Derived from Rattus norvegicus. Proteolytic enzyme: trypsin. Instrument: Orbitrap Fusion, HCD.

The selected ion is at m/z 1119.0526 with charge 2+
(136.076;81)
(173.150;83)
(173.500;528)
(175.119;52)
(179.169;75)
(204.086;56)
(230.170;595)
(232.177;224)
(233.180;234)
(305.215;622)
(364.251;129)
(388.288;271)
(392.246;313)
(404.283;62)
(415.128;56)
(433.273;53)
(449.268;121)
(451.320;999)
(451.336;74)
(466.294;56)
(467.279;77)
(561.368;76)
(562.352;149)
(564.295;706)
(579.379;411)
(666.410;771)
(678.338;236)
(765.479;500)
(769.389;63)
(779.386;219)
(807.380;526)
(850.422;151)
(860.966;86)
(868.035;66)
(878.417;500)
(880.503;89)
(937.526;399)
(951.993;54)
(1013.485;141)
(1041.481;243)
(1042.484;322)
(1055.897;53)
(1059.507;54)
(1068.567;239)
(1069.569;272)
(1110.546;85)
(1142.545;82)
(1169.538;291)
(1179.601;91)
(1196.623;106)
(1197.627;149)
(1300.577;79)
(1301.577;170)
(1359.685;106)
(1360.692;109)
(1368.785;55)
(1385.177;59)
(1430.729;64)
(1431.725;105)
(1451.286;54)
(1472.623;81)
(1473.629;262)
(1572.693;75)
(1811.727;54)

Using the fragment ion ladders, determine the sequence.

Taking the precursor at m/z 1119.0526 with its charge of 2+, we get a neutral mass of 2236.091 Da.

y-ion ladder, read starting at the C-terminus, from H2O plus a proton (19.018):
y1 451.320: +432.302 = K(+304.21)
y2 579.379: +128.059 = Q
y3 666.410: +87.031 = S
y4 765.479: +99.069 = V
y5 880.503: +115.024 = D
y6 937.526: +57.023 = G
y7 1068.567: +131.041 = M
y8 1196.623: +128.056 = Q
y9 1359.685: +163.062 = Y
y10 1430.729: +71.044 = A
Last y ion to whole peptide (MH+): 806.37 = an open gap

b-ion series, N-terminus onward, starting at 1.007 (a proton):
b1 392.246: +391.239 = S with the terminal +304.21
b2 449.268: +57.022 = G
b3 564.295: +115.027 = D
b4 678.338: +114.043 = N
b5 807.380: +129.042 = E
b6 878.417: +71.037 = A
b7 1041.481: +163.064 = Y
b8 1169.538: +128.057 = Q
b9 1300.577: +131.039 = M
b11 1472.623: +172.046 = a mass that would fit D + G

So the match is [TMTpro]-SGDNEAYQMGDVSQK[TMTpro], and its mass works out to 2236.093 Da.

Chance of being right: 99%
Fragment assignments: 451.320 y1, 579.379 y2, 666.410 y3, 765.479 y4, 880.503 y5, 937.526 y6, 1068.567 y7, 1196.623 y8, 1359.685 y9, 1430.729 y10, 392.246 b1, 449.268 b2, 564.295 b3, 678.338 b4, 807.380 b5, 878.417 b6, 1041.481 b7, 1169.538 b8, 1300.577 b9, 1472.623 b11, 561.368 y2-H2O, 562.352 y2-NH3, 1179.601 y8-NH3, 364.251 a1, 779.386 a5, 850.422 a6, 1013.485 a7, 1110.546 precursor-NH3++, 136.076 immonium Y, 305.215 whole tag, 1069.569 y7 M+1, 1197.627 y8 M+1, 1360.692 y9 M+1, 1431.725 y10 M+1